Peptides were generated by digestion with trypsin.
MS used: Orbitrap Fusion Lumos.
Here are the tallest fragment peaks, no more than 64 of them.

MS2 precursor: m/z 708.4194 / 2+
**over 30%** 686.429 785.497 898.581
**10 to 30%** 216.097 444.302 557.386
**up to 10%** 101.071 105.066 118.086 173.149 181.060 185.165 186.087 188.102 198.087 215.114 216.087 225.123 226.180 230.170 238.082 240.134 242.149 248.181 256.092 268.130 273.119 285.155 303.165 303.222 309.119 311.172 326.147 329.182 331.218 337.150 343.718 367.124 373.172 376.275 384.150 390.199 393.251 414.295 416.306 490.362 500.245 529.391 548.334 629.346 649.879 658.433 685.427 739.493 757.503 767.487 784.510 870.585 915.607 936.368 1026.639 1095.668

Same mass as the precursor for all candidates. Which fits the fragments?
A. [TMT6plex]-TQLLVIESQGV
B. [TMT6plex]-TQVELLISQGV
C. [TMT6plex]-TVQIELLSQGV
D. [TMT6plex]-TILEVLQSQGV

D ([TMT6plex]-TILEVLQSQGV). Matching b and y ions: 6 for A, 5 for B, 5 for C and 10 for D.

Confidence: secure, 99%
Annotation:
m/z 686.43: b4
m/z 785.50: b5
m/z 898.58: b6
m/z 557.39: b3
m/z 444.30: b2
m/z 216.10: internal QS
m/z 285.16: y3-H2O
m/z 757.50: a5
m/z 1026.64: b7
m/z 658.43: a4
m/z 331.22: b1
m/z 230.17: cleaved tag
m/z 242.15: internal LQ
m/z 198.09: internal QS-H2O
m/z 101.07: immonium Q
m/z 273.12: internal SQG
m/z 870.59: a6
m/z 373.17: y4-NH3
m/z 118.09: y1
m/z 416.31: a2
m/z 767.49: b5-H2O
m/z 311.17: internal LQS-H2O
m/z 186.09: internal QG
m/z 1095.67: b8-H2O
m/z 500.25: y5-H2O
m/z 529.39: a3
m/z 303.22: a1
m/z 303.17: y3
m/z 188.10: internal QS-CO
m/z 390.20: y4
m/z 329.18: internal LQS